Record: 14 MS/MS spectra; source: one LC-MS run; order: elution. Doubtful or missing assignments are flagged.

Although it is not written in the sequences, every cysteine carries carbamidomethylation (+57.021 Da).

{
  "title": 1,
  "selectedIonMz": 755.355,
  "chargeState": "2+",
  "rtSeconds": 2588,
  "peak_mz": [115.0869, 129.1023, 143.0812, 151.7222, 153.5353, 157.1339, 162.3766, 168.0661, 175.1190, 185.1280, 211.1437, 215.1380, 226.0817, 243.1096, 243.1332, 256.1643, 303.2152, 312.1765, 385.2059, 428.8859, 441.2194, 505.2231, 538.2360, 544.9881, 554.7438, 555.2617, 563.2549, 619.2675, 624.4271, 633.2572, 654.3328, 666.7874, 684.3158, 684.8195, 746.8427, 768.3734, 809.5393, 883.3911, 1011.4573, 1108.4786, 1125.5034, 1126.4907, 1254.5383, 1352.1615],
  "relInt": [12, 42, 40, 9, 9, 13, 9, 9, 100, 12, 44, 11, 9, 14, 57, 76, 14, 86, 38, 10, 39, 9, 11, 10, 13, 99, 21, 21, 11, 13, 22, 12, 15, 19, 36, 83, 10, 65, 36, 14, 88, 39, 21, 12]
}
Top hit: AALENQDNVNEHR (0.99)
Modifications: none; Chemical formula: C60H96N22O24
Fragment assignments: y1 (175.1190), y2 (312.1765), y3 (441.2194), y4 (555.2617), y5 (654.3328), y6 (768.3734), y7 (883.3911), y8 (1011.4573), y9 (1125.5034), y9(2+) (563.2549), y10 (1254.5383), y11(2+) (684.3158), b2 (143.0812), b3 (256.1643), b4 (385.2059), y4-NH3 (538.2360), y9-NH3 (1108.4786), y9-NH3(2+) (554.7438), y10-NH3(2+) (619.2675), a2 (115.0869), parent-NH3(2+) (746.8427), internal AL-CO (157.1339), internal AL (185.1280), internal LE-CO (215.1380), internal NQ (243.1096), internal LE (243.1332), y11(2+) isotope (684.8195)

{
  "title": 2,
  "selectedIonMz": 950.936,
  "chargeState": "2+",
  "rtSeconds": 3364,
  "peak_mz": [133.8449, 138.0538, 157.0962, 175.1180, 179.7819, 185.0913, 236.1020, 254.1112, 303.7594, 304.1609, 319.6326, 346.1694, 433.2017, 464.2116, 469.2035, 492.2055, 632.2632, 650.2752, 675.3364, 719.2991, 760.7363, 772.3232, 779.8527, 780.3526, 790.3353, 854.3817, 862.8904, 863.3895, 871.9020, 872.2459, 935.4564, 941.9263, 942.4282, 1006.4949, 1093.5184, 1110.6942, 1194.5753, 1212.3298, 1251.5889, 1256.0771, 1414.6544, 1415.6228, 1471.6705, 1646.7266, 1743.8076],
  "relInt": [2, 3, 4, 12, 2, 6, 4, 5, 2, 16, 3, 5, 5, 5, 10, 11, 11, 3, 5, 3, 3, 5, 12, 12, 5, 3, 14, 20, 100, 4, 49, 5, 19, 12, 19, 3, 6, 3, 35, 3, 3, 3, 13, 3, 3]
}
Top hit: SAPSSGYGTSAPYNKEER (0.99)
Modifications: none; Chemical formula: C80H121N23O31; Protein match: RRM domain-containing protein (TRIADDRAFT_51418, B3RIY8)
Fragment assignments: y1 (175.1180), y2 (304.1609), y3 (433.2017), y5 (675.3364), y7 (935.4564), y8 (1006.4949), y9 (1093.5184), y10 (1194.5753), y11 (1251.5889), y12 (1414.6544), y13 (1471.6705), y14(2+) (779.8527), y16(2+) (871.9020), b7 (650.2752), y16-H2O(2+) (862.8904), y16-NH3(2+) (863.3895), b6-H2O (469.2035), b7-H2O (632.2632), b9-H2O (790.3353), parent-H2O(2+) (941.9263), parent-NH3(2+) (942.4282), internal PS-CO (157.0962), internal PS (185.0913), internal PSSGY (492.2055), y14(2+) isotope (780.3526)

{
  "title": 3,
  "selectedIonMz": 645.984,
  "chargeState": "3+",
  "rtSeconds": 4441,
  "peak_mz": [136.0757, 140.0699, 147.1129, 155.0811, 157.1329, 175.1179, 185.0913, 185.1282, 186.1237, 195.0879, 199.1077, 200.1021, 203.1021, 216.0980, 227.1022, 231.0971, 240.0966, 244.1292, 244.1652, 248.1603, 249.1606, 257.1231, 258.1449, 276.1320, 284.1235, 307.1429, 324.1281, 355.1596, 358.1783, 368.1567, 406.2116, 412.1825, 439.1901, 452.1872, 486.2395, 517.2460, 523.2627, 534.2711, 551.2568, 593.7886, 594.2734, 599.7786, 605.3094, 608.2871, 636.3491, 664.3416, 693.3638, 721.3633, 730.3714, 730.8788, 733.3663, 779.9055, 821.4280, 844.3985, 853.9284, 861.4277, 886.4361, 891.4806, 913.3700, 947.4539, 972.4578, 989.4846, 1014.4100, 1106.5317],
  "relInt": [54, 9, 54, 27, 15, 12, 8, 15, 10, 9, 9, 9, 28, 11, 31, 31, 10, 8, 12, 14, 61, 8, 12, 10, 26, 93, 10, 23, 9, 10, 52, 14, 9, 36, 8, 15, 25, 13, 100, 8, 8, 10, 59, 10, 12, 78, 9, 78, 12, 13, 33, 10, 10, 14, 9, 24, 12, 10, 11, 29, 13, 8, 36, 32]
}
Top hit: HGEQVLGPEQQQAQVCK (0.99)
Modifications: only the fixed ones; Chemical formula: C80H130N26O28S; Protein match: K Homology domain-containing protein (TRIADDRAFT_26766, B3S083)
Fragment assignments: y1 (147.1129), y2 (307.1429), y3 (406.2116), y4 (534.2711), y5 (605.3094), y6 (733.3663), y7 (861.4277), y8 (989.4846), y10(2+) (608.2871), b2 (195.0879), b3 (324.1281), b4 (452.1872), b5 (551.2568), b5(2+) (276.1320), b6 (664.3416), b7 (721.3633), b9 (947.4539), y4-NH3 (517.2460), y7-NH3 (844.3985), y8-NH3 (972.4578), y10-NH3(2+) (599.7786), a5 (523.2627), a6 (636.3491), a7 (693.3638), internal GP (155.0811), internal PE-CO (199.1077), internal QA (200.1021), internal PE (227.1022), internal QQ (257.1231), internal GPE (284.1235), internal PEQ (355.1596), internal GPEQ (412.1825)

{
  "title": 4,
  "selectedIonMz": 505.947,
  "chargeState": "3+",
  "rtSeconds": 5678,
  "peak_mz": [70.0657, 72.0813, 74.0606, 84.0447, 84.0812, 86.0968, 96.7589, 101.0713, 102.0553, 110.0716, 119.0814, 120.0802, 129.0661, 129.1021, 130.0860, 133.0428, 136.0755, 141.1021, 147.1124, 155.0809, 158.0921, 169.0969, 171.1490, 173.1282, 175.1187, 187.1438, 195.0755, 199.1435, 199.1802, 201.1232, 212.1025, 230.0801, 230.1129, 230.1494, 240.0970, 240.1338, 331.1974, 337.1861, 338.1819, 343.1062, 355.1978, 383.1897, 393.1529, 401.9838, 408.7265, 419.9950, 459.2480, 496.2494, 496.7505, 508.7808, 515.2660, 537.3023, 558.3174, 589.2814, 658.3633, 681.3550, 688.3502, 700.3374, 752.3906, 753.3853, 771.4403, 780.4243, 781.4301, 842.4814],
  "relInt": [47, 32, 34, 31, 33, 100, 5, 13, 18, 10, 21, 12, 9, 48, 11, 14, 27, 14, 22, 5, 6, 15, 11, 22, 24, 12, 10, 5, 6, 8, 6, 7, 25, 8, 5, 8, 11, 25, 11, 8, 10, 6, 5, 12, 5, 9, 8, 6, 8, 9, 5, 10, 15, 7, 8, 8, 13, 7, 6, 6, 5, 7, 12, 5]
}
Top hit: EGTIVVTKVEEPSK (0.99)
Modifications: none; Chemical formula: C66H114N16O24; Protein match: mannose-1-phosphate guanylyltransferase (TRIADDRAFT_33563, B3SCS7)
Fragment assignments: y1 (147.1124), y1(2+) (74.0606), y3 (331.1974), y5 (589.2814), y6 (688.3502), y7(2+) (408.7265), y8(2+) (459.2480), y9(2+) (508.7808), y10(2+) (558.3174), y1-H2O (129.1021), y1-NH3 (130.0860), b4-H2O (383.1897), a1 (102.0553), imm. P (70.0657), imm. V (72.0813), imm. E-H2O (84.0447), imm. K-NH3 (84.0812), imm. L/I (86.0968)

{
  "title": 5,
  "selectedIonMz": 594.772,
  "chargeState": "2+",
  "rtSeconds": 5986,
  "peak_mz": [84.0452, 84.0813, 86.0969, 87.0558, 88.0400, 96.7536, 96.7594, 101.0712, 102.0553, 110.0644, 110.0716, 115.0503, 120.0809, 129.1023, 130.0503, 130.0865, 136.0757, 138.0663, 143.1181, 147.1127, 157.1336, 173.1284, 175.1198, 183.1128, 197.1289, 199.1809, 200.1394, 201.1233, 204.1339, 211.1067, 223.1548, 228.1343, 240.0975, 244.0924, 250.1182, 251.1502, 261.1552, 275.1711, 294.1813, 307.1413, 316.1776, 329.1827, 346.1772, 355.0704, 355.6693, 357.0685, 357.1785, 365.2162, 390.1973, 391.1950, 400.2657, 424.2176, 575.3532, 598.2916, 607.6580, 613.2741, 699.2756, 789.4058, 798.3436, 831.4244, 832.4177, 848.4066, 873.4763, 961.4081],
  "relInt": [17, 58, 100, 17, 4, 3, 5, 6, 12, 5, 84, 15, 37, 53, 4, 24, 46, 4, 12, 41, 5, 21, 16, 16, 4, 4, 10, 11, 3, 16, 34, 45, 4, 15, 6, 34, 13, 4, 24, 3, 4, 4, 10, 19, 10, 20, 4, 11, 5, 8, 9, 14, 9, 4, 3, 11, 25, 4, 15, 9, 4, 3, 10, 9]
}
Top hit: LNYVCDYGGK (0.99)
Modifications: only the fixed ones; Chemical formula: C52H77N13O17S; Protein match: GST N-terminal domain-containing protein (TRIADDRAFT_28706, B3S446)
Fragment assignments: y1 (147.1127), y2 (204.1339), y3 (261.1552), y4 (424.2176), y6 (699.2756), y7 (798.3436), y8 (961.4081), b2 (228.1343), b3 (391.1950), y1-H2O (129.1023), y1-NH3 (130.0865), b2-NH3 (211.1067), a2 (200.1394), imm. K-NH3 (84.0813), imm. L/I (86.0969), imm. N (87.0558), imm. D (88.0400), imm. Y (136.0757)

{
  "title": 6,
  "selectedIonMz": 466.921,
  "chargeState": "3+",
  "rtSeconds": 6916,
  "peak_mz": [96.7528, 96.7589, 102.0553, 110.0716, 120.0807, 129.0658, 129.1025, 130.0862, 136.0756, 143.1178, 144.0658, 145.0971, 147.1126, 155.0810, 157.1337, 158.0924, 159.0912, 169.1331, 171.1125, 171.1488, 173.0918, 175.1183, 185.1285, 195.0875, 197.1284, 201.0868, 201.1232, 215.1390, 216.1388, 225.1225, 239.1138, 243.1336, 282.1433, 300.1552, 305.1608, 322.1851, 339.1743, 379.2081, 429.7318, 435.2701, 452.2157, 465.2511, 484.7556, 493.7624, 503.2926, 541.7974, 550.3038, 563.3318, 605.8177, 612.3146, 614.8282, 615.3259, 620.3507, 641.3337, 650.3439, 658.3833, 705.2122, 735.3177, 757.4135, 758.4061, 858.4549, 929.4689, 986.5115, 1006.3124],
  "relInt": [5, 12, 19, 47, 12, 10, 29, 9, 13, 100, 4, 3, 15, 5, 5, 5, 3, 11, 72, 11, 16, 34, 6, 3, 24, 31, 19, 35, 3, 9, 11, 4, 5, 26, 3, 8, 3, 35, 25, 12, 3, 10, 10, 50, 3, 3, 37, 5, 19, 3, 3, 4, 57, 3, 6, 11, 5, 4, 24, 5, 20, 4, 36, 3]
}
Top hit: VAEIGATHGQLFR (0.99)
Modifications: none; Chemical formula: C62H99N19O18; Protein match: Fatty acid synthase (TRIADDRAFT_31339, B3S912)
Fragment assignments: y1 (175.1183), y2 (322.1851), y3 (435.2701), y4 (563.3318), y5 (620.3507), y6 (757.4135), y6(2+) (379.2081), y7 (858.4549), y7(2+) (429.7318), y8(2+) (465.2511), y9 (986.5115), y9(2+) (493.7624), y10(2+) (550.3038), y11(2+) (614.8282), y12(2+) (650.3439), b2 (171.1125), b3 (300.1552), y1-NH3 (158.0924), y2-NH3 (305.1608), y9-H2O(2+) (484.7556), y11-H2O(2+) (605.8177), y12-H2O(2+) (641.3337), b3-H2O (282.1433), a2 (143.1178), internal GA (129.0658), internal AT-CO (145.0971), internal AT-H2O (155.0810), internal AT (173.0918), internal HG (195.0875), internal AE (201.0868), internal EI-CO (215.1390), internal EI-H2O (225.1225), internal TH (239.1138), internal EI (243.1336), imm. E (102.0553), imm. H (110.0716), imm. F (120.0807), y11(2+) isotope (615.3259)

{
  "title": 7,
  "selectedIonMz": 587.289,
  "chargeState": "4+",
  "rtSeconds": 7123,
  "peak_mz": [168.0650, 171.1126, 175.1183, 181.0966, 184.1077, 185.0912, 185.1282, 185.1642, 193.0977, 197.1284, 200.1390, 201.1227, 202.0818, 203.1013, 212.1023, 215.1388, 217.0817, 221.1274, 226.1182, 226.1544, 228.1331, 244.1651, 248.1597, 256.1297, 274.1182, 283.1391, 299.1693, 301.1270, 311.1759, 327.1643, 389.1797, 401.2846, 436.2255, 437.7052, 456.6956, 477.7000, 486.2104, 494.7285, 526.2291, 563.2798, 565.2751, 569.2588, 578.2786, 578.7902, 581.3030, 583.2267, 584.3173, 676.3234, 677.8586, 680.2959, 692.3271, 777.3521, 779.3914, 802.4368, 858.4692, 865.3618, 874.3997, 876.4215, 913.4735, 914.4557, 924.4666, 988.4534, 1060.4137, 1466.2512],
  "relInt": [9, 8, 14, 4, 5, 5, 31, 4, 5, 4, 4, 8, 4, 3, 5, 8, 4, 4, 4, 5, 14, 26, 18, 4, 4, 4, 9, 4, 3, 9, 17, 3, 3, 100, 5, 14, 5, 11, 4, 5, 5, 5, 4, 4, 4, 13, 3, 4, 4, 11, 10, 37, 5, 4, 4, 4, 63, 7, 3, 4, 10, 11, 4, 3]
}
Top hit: HGEVCPANWQPGSQTIKPDPK (0.90)
Modifications: only the fixed ones; Chemical formula: C102H156N30O32S; Protein match: thioredoxin-dependent peroxiredoxin (TRIADDRAFT_37495, B3RUE8)
Fragment assignments: y2 (244.1651), y11(2+) (584.3173), b4(2+) (212.1023), b5 (583.2267), b8 (865.3618), b9(2+) (526.2291), y2-H2O (226.1544)
Apparently also in the isolation window: ALNPPDEFNR [z=2] - y1 (175.1183), b2 (185.1282), b3 (299.1693), y4 (565.2751), y5 (680.2959), y6 (777.3521), y7 (874.3997)

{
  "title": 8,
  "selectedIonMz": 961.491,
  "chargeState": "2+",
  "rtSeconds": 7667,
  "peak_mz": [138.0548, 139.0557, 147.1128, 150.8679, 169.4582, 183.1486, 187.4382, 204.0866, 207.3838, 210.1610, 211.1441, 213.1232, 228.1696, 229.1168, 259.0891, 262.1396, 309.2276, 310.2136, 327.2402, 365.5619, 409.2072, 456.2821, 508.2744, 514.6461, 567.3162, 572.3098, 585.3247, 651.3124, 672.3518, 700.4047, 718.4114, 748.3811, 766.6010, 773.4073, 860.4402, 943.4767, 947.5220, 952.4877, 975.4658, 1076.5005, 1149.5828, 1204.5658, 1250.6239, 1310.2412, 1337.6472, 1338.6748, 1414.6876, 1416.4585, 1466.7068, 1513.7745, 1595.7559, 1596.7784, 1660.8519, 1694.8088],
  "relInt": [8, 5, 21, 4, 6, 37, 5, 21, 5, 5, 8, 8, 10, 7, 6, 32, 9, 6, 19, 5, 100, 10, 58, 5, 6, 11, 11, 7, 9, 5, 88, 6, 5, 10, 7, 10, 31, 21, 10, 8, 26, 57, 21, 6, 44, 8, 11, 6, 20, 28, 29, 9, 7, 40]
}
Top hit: KVVEESTSDTQPIVFDK (0.99)
Modifications: none; Chemical formula: C84H136N20O31; Protein match: Clathrin heavy chain (TRIADDRAFT_51044, B3SAN9)
Fragment assignments: y1 (147.1128), y2 (262.1396), y3 (409.2072), y4 (508.2744), y6 (718.4114), y8 (947.5220), y10 (1149.5828), y11 (1250.6239), y12 (1337.6472), y13 (1466.7068), y14 (1595.7559), y15 (1694.8088), b2 (228.1696), b3 (327.2402), b4 (456.2821), b5 (585.3247), b6 (672.3518), b7 (773.4073), b8 (860.4402), b9 (975.4658), b10 (1076.5005), b11 (1204.5658), b12(2+) (651.3124), b13 (1414.6876), b14 (1513.7745), b15 (1660.8519), y6-H2O (700.4047), b2-H2O (210.1610), b2-NH3 (211.1441), b3-H2O (309.2276), b3-NH3 (310.2136), b5-H2O (567.3162), b14-H2O(2+) (748.3811), parent-H2O(2+) (952.4877), internal VE (229.1168), internal PIVFD (572.3098)

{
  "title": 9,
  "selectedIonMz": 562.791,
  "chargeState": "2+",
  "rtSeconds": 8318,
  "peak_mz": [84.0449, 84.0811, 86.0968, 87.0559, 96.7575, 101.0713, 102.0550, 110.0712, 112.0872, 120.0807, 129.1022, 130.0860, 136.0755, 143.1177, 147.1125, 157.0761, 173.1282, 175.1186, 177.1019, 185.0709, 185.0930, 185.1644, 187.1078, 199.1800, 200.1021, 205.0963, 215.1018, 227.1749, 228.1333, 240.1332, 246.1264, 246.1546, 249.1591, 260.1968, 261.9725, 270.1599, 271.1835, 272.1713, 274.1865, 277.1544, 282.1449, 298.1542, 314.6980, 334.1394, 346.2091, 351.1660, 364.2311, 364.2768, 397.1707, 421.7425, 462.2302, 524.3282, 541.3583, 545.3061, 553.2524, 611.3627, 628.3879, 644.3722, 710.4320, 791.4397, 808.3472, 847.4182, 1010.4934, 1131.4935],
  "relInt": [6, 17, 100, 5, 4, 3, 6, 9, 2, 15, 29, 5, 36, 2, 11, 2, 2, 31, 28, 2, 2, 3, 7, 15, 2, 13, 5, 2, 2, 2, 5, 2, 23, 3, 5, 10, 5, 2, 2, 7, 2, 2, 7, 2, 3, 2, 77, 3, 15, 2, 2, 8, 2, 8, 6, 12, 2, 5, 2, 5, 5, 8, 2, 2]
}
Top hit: GFEFVAQAQK (0.99)
Modifications: none; Chemical formula: C52H77N13O15; Protein match: Alpha-soluble NSF attachment protein (TRIADDRAFT_32131, B3SAL0)
Fragment assignments: y1 (147.1125), y3 (346.2091), y5 (545.3061), y6 (644.3722), y7 (791.4397), b2 (205.0963), b3 (334.1394), y1-H2O (129.1022), y1-NH3 (130.0860), a2 (177.1019), imm. E-H2O (84.0449), imm. K-NH3 (84.0811), imm. Q (101.0713), imm. E (102.0550), imm. F (120.0807)

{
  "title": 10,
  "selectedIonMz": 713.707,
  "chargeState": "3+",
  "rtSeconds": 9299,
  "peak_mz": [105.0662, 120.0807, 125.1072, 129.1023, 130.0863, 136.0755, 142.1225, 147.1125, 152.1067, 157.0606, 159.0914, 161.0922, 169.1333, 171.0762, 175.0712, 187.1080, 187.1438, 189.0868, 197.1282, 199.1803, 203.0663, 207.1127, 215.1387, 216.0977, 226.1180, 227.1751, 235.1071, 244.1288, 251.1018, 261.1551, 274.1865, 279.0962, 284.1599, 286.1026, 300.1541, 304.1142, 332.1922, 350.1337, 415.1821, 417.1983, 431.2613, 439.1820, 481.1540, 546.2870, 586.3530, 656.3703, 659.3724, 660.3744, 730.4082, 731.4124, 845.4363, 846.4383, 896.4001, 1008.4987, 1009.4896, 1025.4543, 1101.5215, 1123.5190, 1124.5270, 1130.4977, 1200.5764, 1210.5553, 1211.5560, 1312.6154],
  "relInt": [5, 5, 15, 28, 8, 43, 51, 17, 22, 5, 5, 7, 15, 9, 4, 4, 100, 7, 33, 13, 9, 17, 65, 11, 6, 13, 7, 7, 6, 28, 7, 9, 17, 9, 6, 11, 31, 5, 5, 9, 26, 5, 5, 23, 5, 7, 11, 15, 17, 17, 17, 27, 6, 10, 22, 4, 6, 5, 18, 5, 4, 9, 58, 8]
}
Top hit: AYIDSHIQSDPLVNPVDKK (0.60)
Fragment assignments: y1 (147.1125), y5 (586.3530), b2 (235.1071), b10 (1130.4977), y1-H2O (129.1023), y1-NH3 (130.0863), y3-NH3(2+) (187.1080), b11-NH3 (1210.5553), a2 (207.1127), imm. Y (136.0755)
Apparently also in the isolation window: LTSDYDALDVANK [z=2] - b2 (215.1387), y2 (261.1551), y3 (332.1922), b4 (417.1983), y4 (431.2613), y5 (546.2870), y6 (659.3724), y7 (730.4082), y8 (845.4363), y9 (1008.4987), y10 (1123.5190)

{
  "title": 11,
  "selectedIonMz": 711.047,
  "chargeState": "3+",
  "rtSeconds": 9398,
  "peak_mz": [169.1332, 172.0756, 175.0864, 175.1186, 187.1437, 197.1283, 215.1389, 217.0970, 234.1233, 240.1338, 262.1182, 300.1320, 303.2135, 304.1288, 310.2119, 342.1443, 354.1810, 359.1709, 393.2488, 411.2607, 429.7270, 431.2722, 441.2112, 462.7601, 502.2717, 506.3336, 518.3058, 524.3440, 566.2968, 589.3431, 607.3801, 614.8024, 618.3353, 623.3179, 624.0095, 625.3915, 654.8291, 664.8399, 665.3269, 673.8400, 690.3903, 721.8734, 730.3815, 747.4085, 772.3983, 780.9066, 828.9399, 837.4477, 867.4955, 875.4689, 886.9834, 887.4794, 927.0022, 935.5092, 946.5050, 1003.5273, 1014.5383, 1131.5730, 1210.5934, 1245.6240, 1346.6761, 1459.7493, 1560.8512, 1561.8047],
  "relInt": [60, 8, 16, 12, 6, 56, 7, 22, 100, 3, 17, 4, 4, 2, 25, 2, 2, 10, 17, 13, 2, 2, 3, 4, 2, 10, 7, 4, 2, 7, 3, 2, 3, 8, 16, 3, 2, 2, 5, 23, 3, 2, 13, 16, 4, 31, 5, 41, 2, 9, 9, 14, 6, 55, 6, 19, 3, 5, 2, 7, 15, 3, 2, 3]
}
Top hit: NFPVITITNQGAQGTASQKR (0.99)
Modifications: none; Chemical formula: C91H151N29O30; Protein match: Aminopeptidase (TRIADDRAFT_36517, B3S7T8)
Fragment assignments: y1 (175.1186), y2 (303.2135), y3 (431.2722), y4 (518.3058), y5 (589.3431), y6 (690.3903), y7 (747.4085), y8 (875.4689), y9 (946.5050), y10 (1003.5273), y10(2+) (502.2717), y11(2+) (566.2968), y12 (1245.6240), y12(2+) (623.3179), y13 (1346.6761), y13(2+) (673.8400), y14 (1459.7493), y14(2+) (730.3815), y15(2+) (780.9066), y16(2+) (837.4477), y17(2+) (886.9834), y18(2+) (935.5092), y18(3+) (624.0095), b2 (262.1182), b3 (359.1709), y8-NH3(2+) (429.7270), y12-NH3(2+) (614.8024), y13-H2O(2+) (664.8399), y13-NH3(2+) (665.3269), y14-NH3(2+) (721.8734), y15-NH3(2+) (772.3983), y16-NH3(2+) (828.9399), y18-NH3(2+) (927.0022), b3-NH3 (342.1443), b4-NH3 (441.2112), a2 (234.1233), internal PV-CO (169.1332), internal IT-CO (187.1437), internal PV (197.1283), internal IT (215.1389), internal NQG (300.1320), internal PVI (310.2119), internal PVIT (411.2607), internal PVITI (524.3440), internal PVITIT (625.3915), y17(2+) isotope (887.4794)

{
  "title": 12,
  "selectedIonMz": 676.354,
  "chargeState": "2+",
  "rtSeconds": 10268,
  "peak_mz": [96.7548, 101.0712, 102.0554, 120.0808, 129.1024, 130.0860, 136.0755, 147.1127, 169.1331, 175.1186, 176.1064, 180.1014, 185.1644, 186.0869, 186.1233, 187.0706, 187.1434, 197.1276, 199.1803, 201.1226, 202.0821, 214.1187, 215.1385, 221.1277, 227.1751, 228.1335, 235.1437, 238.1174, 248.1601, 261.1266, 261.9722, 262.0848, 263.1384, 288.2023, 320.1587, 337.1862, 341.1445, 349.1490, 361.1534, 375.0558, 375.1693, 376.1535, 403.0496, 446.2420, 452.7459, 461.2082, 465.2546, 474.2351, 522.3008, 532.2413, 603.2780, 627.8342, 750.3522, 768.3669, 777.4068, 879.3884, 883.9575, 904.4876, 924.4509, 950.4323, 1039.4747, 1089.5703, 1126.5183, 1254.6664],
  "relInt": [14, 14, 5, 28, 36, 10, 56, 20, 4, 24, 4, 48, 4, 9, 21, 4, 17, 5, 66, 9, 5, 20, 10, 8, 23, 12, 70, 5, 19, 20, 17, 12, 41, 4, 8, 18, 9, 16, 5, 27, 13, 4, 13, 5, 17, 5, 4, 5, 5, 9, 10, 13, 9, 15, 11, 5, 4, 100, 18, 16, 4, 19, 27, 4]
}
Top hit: VYGQPGVEFTVR (0.90)
Modifications: none; Chemical formula: C62H94N16O18; Protein match: Lethal giant larvae homologue 2 domain-containing protein (TRIADDRAFT_31093, B3S8G3)
Fragment assignments: y1 (175.1186), y4 (522.3008), y8 (904.4876), y8(2+) (452.7459), y10 (1089.5703), b2 (263.1384), b3 (320.1587), a2 (235.1437), internal YGQ (349.1490), imm. Q (101.0712), imm. E (102.0554), imm. F (120.0808), imm. Y (136.0755)

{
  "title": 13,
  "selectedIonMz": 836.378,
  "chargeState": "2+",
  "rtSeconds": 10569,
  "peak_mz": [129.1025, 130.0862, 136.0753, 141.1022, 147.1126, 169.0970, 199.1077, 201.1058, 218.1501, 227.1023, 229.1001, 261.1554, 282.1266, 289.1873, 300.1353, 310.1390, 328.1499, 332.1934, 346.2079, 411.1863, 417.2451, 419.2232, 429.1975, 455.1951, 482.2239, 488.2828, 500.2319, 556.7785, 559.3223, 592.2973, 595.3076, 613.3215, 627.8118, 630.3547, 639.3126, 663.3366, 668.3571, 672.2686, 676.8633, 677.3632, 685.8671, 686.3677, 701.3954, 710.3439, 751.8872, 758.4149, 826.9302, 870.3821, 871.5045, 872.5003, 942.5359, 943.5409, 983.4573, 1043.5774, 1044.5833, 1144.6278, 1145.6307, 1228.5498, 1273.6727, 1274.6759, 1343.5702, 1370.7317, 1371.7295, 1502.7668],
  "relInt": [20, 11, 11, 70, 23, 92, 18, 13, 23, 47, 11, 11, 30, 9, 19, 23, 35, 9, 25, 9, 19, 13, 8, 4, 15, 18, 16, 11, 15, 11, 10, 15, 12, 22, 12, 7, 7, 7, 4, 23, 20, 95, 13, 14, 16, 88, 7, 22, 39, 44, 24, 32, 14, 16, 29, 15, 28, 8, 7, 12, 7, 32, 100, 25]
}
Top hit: GGITDNMLCAGYSAGGK (0.90)
Modifications: only the fixed ones; Chemical formula: C68H110N20O25S2
Fragment assignments: y1 (147.1126), y3 (261.1554), y4 (332.1934), y5 (419.2232), y7 (639.3126), y8 (710.3439), y9 (870.3821), y10 (983.4573), y12 (1228.5498), y13 (1343.5702), y1-H2O (129.1025), y1-NH3 (130.0862), b7-NH3 (672.2686), imm. Y (136.0753)
Apparently also in the isolation window: APMPETTALGAAAAAGAAK [z=2] - b2 (169.0970), y2 (218.1501), y3 (289.1873), b3 (300.1353), y4 (346.2079), y5 (417.2451), y6 (488.2828), y7 (559.3223), y8 (630.3547), y9 (701.3954), y10 (758.4149), y11 (871.5045), y12 (942.5359), y13 (1043.5774), y14 (1144.6278), y15 (1273.6727), y16 (1370.7317)

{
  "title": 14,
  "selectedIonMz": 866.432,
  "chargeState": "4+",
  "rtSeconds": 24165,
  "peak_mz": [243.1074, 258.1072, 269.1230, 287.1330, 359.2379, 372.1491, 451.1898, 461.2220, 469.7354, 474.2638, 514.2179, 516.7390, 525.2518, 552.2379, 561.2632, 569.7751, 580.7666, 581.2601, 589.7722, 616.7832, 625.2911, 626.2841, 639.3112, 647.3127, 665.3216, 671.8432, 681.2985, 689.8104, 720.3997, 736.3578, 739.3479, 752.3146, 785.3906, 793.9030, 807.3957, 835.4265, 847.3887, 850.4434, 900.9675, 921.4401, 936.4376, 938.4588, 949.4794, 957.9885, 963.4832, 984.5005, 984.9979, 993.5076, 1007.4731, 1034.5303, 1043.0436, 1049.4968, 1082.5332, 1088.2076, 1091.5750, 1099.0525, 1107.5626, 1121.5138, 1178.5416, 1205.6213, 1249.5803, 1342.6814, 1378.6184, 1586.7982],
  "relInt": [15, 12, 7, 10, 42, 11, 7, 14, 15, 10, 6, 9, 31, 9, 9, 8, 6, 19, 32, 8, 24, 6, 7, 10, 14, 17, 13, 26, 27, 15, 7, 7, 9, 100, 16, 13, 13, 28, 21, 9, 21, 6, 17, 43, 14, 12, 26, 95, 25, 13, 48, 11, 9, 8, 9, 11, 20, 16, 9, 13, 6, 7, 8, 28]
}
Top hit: AEPSEHTIAANQEVANTLPFHNKQDFVDALR (0.99)
Modifications: none; Chemical formula: C151H232N44O50; Protein match: Metallo-beta-lactamase domain-containing protein (TRIADDRAFT_37642, B3RTI2)
Fragment assignments: y3 (359.2379), y4 (474.2638), y6 (720.3997), y7 (835.4265), y8 (963.4832), y9 (1091.5750), y10 (1205.6213), y11 (1342.6814), y11(2+) (671.8432), y13 (1586.7982), y13(2+) (793.9030), y14(2+) (850.4434), y15(2+) (900.9675), y16(2+) (957.9885), y17(2+) (993.5076), y18(2+) (1043.0436), y19(2+) (1107.5626), y29(3+) (1088.2076), b7 (752.3146), b9 (936.4376), b10 (1007.4731), b11 (1121.5138), b11(2+) (561.2632), b12 (1249.5803), b12(2+) (625.2911), b13 (1378.6184), b13(2+) (689.8104), b14(2+) (739.3479), y13-NH3(2+) (785.3906), y16-NH3(2+) (949.4794), y17-H2O(2+) (984.5005), y17-NH3(2+) (984.9979), y18-NH3(2+) (1034.5303), y19-NH3(2+) (1099.0525), b8-H2O (847.3887), b12-NH3(2+) (616.7832), b13-NH3(2+) (681.2985), internal NQ (243.1074), internal QE (258.1072), internal ANT-H2O (269.1230), internal ANT (287.1330), internal NQE (372.1491), internal PSEH (451.1898), internal PSEHT (552.2379), internal PSEHTI (665.3216)

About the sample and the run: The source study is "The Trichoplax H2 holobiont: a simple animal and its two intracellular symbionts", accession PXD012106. Sampled organism(s): Trichoplax sp. H2. Sample conditions: material: whole animals. Digestion: trypsin. Peptides were fragmented with HCD and the spectra were recorded on Q Exactive.